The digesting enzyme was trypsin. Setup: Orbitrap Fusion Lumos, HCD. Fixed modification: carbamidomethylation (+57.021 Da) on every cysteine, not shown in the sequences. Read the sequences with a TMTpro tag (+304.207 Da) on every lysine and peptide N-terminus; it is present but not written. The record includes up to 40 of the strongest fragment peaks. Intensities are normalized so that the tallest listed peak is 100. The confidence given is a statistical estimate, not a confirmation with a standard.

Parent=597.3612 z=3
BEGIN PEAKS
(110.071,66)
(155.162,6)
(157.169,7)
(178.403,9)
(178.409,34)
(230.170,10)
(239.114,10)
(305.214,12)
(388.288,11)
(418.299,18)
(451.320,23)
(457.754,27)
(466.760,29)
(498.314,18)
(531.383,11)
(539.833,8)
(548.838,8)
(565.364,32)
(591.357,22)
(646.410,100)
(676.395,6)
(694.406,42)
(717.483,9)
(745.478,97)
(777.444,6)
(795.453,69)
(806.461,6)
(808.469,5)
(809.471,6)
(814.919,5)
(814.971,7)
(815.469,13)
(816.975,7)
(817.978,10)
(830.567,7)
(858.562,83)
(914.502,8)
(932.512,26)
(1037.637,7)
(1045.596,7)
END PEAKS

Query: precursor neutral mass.
The calculation (m/z − 1.00728) × 3 returns 1789.062 Da.

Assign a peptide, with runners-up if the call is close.
LLDVIHTENK
Certainty: 99%

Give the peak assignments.
H immonium 110.071
int. HT 239.114
tag ion 305.214
b1 418.299
y1 451.320
y5-H2O^2+ 457.754
y5^2+ 466.760
b6^2+ 498.314
b2 531.383
b7-H2O^2+ 539.833
b7^2+ 548.838
y2 565.364
prec-H2O^3+ 591.357
b3 646.410
y3-H2O 676.395
y3 694.406
a4 717.483
b4 745.478
y4-H2O 777.444
y4 795.453
a5 830.567
b5 858.562
y5-H2O 914.502
y5 932.512
y6 1045.596